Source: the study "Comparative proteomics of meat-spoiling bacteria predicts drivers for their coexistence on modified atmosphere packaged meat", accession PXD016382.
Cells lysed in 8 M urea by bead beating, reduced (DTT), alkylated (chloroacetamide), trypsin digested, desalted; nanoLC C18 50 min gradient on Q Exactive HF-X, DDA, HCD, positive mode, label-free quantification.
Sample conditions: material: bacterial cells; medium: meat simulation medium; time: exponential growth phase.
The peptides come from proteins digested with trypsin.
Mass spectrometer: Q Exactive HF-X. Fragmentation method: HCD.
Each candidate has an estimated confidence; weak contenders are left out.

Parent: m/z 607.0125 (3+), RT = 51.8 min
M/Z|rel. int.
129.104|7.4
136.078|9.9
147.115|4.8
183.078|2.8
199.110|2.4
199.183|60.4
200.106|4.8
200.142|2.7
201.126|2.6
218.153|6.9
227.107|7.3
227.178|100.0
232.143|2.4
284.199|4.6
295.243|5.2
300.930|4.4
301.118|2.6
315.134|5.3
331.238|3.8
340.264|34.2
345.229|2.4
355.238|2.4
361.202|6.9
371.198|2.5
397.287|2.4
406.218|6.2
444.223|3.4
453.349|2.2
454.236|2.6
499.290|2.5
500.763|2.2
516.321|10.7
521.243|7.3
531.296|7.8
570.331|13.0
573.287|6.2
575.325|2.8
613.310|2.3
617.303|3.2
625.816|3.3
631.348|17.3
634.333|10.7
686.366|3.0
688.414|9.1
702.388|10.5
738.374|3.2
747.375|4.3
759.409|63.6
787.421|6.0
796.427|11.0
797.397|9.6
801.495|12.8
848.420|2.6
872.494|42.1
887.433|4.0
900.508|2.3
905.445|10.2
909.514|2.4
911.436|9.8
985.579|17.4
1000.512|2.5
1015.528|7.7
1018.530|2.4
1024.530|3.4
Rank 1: KPVSYLLLGTDTGELGR
Probability correct: 0.90
PTMs: none
Calculated monoisotopic mass: 1817.9887 Da
Backbone bonds with an ion: 9 of 16
Measured neutral mass: 1818.016 Da
Explained peaks:
ion	m/z
y2	232.143
y3	345.229
y5	531.296
y7	747.375
y8	848.420
y9	905.445
y10	1018.530
b5	575.325
b6	688.414
b7	801.495
y9-H2O	887.433
y9-H2O^2	444.223
y10-H2O	1000.512
y10-H2O^2	500.763
imm Y	136.078
Looks chimeric with: AKAEGIPEINYLDGMAK, charge 3, m/z 607.32; its peaks: y1 147.115, b2 200.142, y2 218.153, y4 406.218, y5 521.243, b6 570.331, y6 634.333, b8 796.427, y7 797.397, b9 909.514, y8 911.436, y9 1024.530